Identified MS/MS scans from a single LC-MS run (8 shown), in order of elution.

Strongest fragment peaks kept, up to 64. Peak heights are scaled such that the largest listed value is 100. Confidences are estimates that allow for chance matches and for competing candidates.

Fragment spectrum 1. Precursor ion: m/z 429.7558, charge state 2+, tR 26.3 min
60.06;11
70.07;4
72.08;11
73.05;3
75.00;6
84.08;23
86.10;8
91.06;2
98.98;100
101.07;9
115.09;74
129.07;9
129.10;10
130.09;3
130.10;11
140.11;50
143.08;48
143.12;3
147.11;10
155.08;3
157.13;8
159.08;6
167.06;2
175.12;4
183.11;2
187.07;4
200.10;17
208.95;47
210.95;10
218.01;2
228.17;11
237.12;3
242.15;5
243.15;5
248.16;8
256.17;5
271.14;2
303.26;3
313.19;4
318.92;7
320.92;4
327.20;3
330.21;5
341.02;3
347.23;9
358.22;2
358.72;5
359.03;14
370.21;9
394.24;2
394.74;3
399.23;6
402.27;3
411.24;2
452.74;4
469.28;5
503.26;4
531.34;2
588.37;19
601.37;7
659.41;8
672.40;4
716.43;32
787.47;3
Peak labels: y1+ +K = 147.11, y2+ +T = 248.16, y3+ +V = 347.23, y5+ +GK[+56.0262] = 588.37, y6+ +A = 659.41, y6++ = 330.21, y7+ +G = 716.43, y7++ = 358.72, y8+ +A = 787.47, y8++ = 394.24, b2+ +AA = 143.08, b3+ +G = 200.10, b4+ +A = 271.14, y1-H2O+ = 129.10, y1-NH3+ = 130.09, a2+ = 115.09, a4+ = 243.15, internal-AGK[+56.0262] = 313.19, internal-GAGK[+56.0262] = 370.21, immonium V = 72.08, immonium K-NH3 = 84.08
Possible identities:
#1 AAGAGK[+56.0262]VTK (90%)
Formula: C37H67N11O12; Precursor mass error: -0.0 ppm; Matched intensity: 43%; Precursor neutral mass: 857.497 Da

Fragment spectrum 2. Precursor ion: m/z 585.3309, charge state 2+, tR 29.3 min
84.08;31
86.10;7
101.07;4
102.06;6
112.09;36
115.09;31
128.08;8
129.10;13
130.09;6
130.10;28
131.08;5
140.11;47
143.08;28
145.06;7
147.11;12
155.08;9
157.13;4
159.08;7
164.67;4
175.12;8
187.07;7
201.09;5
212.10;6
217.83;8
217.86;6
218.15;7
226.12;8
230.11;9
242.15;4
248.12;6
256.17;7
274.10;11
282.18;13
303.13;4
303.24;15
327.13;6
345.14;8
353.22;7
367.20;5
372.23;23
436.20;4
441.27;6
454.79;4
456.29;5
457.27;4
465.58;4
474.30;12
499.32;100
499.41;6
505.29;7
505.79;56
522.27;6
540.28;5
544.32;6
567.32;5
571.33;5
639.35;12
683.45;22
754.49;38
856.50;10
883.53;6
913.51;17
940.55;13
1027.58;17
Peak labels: y1+ +K = 147.11, y2+ +A = 218.15, y4+ +PK[+56.0262] = 499.32, y5+ +K[+56.0262] = 683.45, y6+ +A = 754.49, y7+ +E = 883.53, y8+ +G = 940.55, y9+ +S = 1027.58, b2+ +AA = 143.08, b3+ +S = 230.11, y1-H2O+ = 129.10, y1-NH3+ = 130.09, y9-H2O++ = 505.29, y9-NH3++ = 505.79, b3-H2O+ = 212.10, a2+ = 115.09, internal-AS-CO = 131.08, internal-SG = 145.06, internal-AS = 159.08, internal-GE = 187.07, internal-EA = 201.09, internal-AK[+56.0262] = 256.17, internal-SGE = 274.10, internal-K[+56.0262]P = 282.18, internal-ASGE = 345.14, internal-AK[+56.0262]P = 353.22, immonium K-NH3 = 84.08, immonium E = 102.06
Possible identities:
#1 AASGEAK[+56.0262]PK[+56.0262]AK (90%)
Formula: C51H88N14O17; Precursor mass error: +1.8 ppm; Matched intensity: 58%; Precursor neutral mass: 1168.647 Da

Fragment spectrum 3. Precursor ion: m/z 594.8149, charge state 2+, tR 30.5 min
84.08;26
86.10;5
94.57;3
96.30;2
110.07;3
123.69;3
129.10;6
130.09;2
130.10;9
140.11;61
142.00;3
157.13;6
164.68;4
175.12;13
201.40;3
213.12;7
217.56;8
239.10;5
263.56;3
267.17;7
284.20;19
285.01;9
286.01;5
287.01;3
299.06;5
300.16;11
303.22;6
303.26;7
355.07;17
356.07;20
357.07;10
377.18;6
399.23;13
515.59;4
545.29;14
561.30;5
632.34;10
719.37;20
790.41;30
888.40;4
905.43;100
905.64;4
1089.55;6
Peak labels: y1+ +R = 175.12, y3+ +SD = 377.18, y4+ +K[+56.0262] = 561.30, y5+ +A = 632.34, y6+ +S = 719.37, y7+ +A = 790.41, y8+ +D = 905.43, y9+ +K[+56.0262] = 1089.55, y9++ = 545.29, b2+ +VK[+56.0262] = 284.20, b3+ +D = 399.23, y8-NH3+ = 888.40, b2-NH3+ = 267.17, internal-K[+56.0262]D = 300.16
Possible identities:
#1 VK[+56.0262]DASAK[+56.0262]SDR (90%)
Formula: C49H85N15O19; Precursor mass error: +0.5 ppm; Matched intensity: 51%; Precursor neutral mass: 1187.615 Da

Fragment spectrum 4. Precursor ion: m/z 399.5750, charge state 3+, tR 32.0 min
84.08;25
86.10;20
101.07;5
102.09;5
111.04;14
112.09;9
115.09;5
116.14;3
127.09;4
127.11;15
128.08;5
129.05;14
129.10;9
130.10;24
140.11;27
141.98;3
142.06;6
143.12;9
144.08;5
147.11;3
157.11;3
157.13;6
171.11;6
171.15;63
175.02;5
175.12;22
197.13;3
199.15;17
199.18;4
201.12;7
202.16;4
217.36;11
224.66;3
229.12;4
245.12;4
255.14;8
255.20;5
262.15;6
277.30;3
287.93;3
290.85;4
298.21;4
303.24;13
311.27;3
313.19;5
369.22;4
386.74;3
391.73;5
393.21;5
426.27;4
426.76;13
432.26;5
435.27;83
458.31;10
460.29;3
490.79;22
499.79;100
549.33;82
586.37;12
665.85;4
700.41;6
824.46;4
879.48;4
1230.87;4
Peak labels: y1+ +R = 175.12, y2+ +S = 262.15, y4+ +AV = 432.26, y6++ +K[+56.0262]R = 386.74, y7++ +P = 435.27, y8++ +E = 499.79, y9++ +V = 549.33, b2+ +VV = 199.15, y1-H2O+ = 157.11, y2-NH3+ = 245.12, y7-NH3++ = 426.76, y8-H2O++ = 490.79, a2+ = 171.15, internal-AV-CO = 143.12, internal-AV = 171.11, internal-VE-CO = 201.12, internal-VE = 229.12, immonium R-NH3 = 112.09
Possible identities:
#1 VVEPK[+56.0262]RAVSR (90%)
Formula: C52H93N17O15; Precursor mass error: -0.4 ppm; Matched intensity: 57%; Precursor neutral mass: 1195.703 Da

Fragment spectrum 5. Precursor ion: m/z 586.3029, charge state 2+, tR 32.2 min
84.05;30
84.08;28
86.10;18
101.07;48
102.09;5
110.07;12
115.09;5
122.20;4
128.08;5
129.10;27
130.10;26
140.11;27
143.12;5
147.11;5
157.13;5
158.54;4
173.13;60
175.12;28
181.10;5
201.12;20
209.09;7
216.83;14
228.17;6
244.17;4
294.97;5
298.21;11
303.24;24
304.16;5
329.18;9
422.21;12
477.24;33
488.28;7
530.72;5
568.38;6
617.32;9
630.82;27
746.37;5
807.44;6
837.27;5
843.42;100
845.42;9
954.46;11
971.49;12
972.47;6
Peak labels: y1+ +R = 175.12, y2+ +E = 304.16, y3+ +K[+56.0262] = 488.28, y4+ +E = 617.32, y5+ +E = 746.37, y6+ +P = 843.42, y6++ = 422.21, y7+ +Q = 971.49, b2+ +SI = 201.12, b3+ +Q = 329.18, y7-NH3+ = 954.46, y7-H2O++ = 477.24, a2+ = 173.13, immonium E-H2O = 84.05, immonium L/I = 86.10, immonium Q = 101.07
Possible identities:
#1 SIQPEEK[+56.0262]ER (90%)
Formula: C49H82N14O19; Precursor mass error: +2.7 ppm; Matched intensity: 58%; Precursor neutral mass: 1170.591 Da

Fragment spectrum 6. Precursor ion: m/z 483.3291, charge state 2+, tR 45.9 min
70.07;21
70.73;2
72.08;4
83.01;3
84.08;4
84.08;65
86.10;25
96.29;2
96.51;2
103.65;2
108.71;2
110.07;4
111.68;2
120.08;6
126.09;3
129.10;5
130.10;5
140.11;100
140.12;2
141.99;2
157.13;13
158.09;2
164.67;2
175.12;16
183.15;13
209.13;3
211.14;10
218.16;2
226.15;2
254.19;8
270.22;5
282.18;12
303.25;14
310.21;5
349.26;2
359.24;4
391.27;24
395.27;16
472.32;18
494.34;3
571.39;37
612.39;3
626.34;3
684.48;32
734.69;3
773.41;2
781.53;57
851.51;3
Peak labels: y1+ +R = 175.12, y2+ +K[+56.0262] = 359.24, y3+ +L = 472.32, y4+ +V = 571.39, y5+ +I = 684.48, y6+ +P = 781.53, y6++ = 391.27, b2+ +K[+56.0262]P = 282.18, b3+ +I = 395.27, b4+ +V = 494.34, y1-NH3+ = 158.09, a1+ = 157.13, a2+ = 254.19, internal-PI-CO = 183.15, internal-PI = 211.14, internal-PIV = 310.21, immonium P = 70.07, immonium V = 72.08, immonium L/I = 86.10
Possible identities:
#1 K[+56.0262]PIVLK[+56.0262]R (85%)
#2 [+56.0262]-KPIVLK[+56.0262]R (5%)
Formula: C46H84N12O10; Precursor mass error: +0.3 ppm; Matched intensity: 56%; Precursor neutral mass: 964.644 Da

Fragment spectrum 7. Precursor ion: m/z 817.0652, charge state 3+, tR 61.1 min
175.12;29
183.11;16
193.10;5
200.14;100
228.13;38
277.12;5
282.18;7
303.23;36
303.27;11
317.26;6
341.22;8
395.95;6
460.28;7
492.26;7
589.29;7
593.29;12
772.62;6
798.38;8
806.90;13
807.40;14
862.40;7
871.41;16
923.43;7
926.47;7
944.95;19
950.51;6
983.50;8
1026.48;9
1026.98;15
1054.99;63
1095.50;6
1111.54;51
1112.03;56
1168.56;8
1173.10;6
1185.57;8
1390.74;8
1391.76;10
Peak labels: y1+ +R = 175.12, y7+ = 983.50, y7++ = 492.26, y9+ +SD = 1185.57, y9++ = 593.29, y12++ +QK[+56.0262]D = 806.90, y13++ +E = 871.41, y14++ +F = 944.95, y15++ +Y = 1026.48, y16++ +G = 1054.99, y17++ +I = 1111.54, b2+ +NI = 228.13, b3+ +I = 341.22, y12-NH3++ = 798.38, y13-H2O++ = 862.40, a2+ = 200.14, internal-FE = 277.12, y12++ iso1 = 807.40, y15++ iso1 = 1026.98
Possible identities:
#1 NIIGYFEQK[+56.0262]DSDNYRVFER (85%)
Formula: C110H161N29O35; Precursor mass error: +1.1 ppm; Matched intensity: 66%; Precursor neutral mass: 2448.174 Da

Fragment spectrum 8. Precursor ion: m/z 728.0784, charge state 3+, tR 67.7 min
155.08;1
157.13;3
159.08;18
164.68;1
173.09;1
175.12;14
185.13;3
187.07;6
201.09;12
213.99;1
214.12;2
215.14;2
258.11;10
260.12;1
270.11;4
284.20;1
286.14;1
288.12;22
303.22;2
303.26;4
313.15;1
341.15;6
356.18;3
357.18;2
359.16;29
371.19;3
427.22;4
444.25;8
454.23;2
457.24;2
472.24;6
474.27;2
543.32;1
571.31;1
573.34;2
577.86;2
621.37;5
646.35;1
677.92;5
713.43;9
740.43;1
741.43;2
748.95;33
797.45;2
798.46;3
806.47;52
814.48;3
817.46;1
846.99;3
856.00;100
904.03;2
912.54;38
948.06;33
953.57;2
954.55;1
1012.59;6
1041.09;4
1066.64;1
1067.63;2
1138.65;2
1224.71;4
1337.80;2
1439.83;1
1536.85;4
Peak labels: y1+ +R = 175.12, y3+ +K[+56.0262]D = 474.27, y4+ +V = 573.34, y6+ +QL = 814.48, y9++ +ALR = 577.86, y10++ +S = 621.37, y11++ +L = 677.92, y12++ +A = 713.43, y13++ +A = 748.95, y14++ +D = 806.47, y15++ +V = 856.00, y16++ +I = 912.54, y17++ +A = 948.06, y18++ +E = 1012.59, y19++ +G = 1041.09, b2+ +TG = 159.08, b3+ +E = 288.12, b4+ +A = 359.16, b5+ +I = 472.24, b6+ +V = 571.31, y3-NH3+ = 457.24, y6-NH3+ = 797.45, y8-NH3+ = 1066.64, y10-NH3+ = 1224.71, y11-NH3+ = 1337.80, y13-NH3++ = 740.43, y15-H2O++ = 846.99, y16-NH3++ = 904.03, b3-H2O+ = 270.11, b4-H2O+ = 341.15, b5-H2O+ = 454.23, a3+ = 260.12, a5+ = 444.25, internal-AI-CO = 157.13, internal-EA-CO = 173.09, internal-AI = 185.13, internal-GE = 187.07, internal-EA = 201.09, internal-GEA = 258.11, internal-VK[+56.0262] = 284.20, internal-VDA = 286.14, internal-VDAA = 357.18, internal-GEAI = 371.19, y8-NH3+ iso1 = 1067.63
Possible identities:
#1 TGEAIVDAALSALRQLVK[+56.0262]DR (90%)
Formula: C94H164N28O31; Precursor mass error: +0.8 ppm; Matched intensity: 92%; Precursor neutral mass: 2181.213 Da

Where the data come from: Derived from Homo sapiens. Recorded for this sample: run type: blank. Peptides were produced with trypsin as the protease. Instrument = Q Exactive HF; fragmentation = HCD.